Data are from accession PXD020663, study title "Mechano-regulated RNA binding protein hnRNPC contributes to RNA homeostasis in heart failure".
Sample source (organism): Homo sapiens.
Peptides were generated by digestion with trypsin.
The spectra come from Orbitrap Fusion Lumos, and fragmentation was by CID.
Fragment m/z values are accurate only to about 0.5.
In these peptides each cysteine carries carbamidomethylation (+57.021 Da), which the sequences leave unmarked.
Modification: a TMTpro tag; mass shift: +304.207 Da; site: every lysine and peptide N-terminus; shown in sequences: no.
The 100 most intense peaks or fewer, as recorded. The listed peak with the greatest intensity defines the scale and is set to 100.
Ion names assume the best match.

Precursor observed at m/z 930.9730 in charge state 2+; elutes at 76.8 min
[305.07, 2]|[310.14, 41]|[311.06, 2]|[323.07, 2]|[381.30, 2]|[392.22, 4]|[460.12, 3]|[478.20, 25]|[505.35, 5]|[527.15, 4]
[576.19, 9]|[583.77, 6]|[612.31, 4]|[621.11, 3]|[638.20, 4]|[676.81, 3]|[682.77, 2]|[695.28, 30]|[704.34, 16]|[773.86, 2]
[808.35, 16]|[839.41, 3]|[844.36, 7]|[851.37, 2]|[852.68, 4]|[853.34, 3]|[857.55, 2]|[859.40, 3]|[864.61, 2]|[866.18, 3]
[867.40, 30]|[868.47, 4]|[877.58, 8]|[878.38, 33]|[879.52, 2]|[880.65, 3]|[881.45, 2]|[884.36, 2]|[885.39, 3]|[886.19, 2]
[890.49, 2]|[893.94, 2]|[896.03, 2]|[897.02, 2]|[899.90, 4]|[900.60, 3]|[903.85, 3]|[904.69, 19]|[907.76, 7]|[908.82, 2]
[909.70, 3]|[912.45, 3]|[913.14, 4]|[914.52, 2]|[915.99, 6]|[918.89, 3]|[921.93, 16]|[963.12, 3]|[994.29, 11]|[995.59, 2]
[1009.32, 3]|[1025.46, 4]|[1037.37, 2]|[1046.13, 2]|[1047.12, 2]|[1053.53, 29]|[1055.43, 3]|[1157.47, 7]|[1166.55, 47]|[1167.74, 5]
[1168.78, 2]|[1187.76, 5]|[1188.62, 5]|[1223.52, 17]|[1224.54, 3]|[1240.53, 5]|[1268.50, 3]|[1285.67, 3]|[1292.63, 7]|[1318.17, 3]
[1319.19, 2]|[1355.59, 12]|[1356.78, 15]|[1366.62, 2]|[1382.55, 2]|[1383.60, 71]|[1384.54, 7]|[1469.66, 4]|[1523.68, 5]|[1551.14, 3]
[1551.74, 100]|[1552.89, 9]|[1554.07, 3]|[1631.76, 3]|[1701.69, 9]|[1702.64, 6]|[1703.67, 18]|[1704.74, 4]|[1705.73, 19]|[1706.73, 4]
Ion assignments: y3 310.14, y5 478.20, y6 638.20, y7 695.28, y8 808.35, y9 994.29, y10 1157.47, y13 1469.66, b1 392.22, b2 505.35, b3 576.19, b4 704.34, b5 867.40, b6 1053.53, b7 1166.55, b8 1223.52, b9 1383.60, b11 1551.74, b13 1705.73, y5-H2O 460.12, y11-NH3 1268.50, b9-NH3 1366.62, b12-NH3 1631.76, a5 839.41, a6 1025.46, a9 1355.59, parent-H2O++ 921.93, b5 M+1 868.47, b7 M+1 1167.74, b8 M+1 1224.54, b9 M+1 1384.54, b11 M+1 1552.89, b13 M+1 1706.73
Possible identities:
1. SIAQYWLGCPAPGH: 99%
PTMs: only the fixed ones
Elemental formula: C79[13C]7H126N20[15N]2O22S
Calculated mass: 1859.9313 Da
Intensity explained: 66%
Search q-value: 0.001
Protein match: Vitronectin (VTN, P04004)
Protein positions: 464-477
Cleavage: one end was not made by the enzyme